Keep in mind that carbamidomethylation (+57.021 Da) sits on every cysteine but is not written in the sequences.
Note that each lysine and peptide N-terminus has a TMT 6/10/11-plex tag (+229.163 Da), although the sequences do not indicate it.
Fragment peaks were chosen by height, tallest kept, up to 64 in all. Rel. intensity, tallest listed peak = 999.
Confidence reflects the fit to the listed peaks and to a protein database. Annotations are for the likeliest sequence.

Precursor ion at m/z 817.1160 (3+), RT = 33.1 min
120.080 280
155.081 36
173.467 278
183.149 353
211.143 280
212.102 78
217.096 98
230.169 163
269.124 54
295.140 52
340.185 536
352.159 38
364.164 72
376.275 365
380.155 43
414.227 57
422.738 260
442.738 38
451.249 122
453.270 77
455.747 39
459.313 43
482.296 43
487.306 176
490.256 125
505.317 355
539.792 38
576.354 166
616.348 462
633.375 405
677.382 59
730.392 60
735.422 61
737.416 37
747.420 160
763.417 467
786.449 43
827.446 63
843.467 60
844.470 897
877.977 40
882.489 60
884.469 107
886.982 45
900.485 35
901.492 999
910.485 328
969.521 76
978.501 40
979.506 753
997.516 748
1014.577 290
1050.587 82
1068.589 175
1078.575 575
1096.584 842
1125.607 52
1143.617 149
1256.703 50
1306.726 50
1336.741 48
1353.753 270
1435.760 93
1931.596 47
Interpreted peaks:
ion	m/z
imm(F)	120.080
internal-GP	155.081
internal-PI-CO	183.149
internal-PI	211.143
internal-PN	212.102
cleaved tag	230.169
internal-GPN	269.124
internal-PIE	340.185
y1+	376.275
y6-NH3++	414.227
y6++	422.738
y7-NH3++	442.738
y7++	451.249
internal-PIEL	453.270
a3+	459.313
b3+	487.306
y2+	505.317
y3+	576.354
b4+	616.348
y4+	633.375
y11++	677.382
y5-NH3+	730.392
a5+	735.422
y5+	747.420
b5+	763.417
y6-NH3+	827.446
y6+	844.470
a6+	882.489
y7-NH3+	884.469
y7+	901.492
b6+	910.485
a7+	969.521
b7-H2O+	979.506
b7+	997.516
y8+	1014.577
a8+	1068.589
b8-H2O+	1078.575
b8+	1096.584
y9-H2O+	1125.607
y9+	1143.617
y10+	1256.703
b10+	1306.726
y11+	1353.753
b11+	1435.760
Leading candidate: TGVEFFSVPIELGPNGAEK (0.99)
Modified residues: only the fixed ones
Calculated monoisotopic mass: 2448.3306 Da
Mass error: -1.8 ppm
Backbone bonds with an ion: 16 of 18
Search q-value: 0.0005
Organism: Chaetomium thermophilum
Observed mass: 2448.326 Da

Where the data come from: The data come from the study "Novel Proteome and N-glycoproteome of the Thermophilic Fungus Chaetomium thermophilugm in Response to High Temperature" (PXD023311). The origin of the sample is Thermochaetoides thermophila. Recorded for this sample: strain: CGMCC 3.17990; material: mycelium; medium: CCM medium; time: 3 days growth; temperature: 30, 50 and 55 °C mixed in one TMT set; fraction: 5. Digestion: trypsin. MS instrument: Q Exactive Plus | fragmentation: HCD.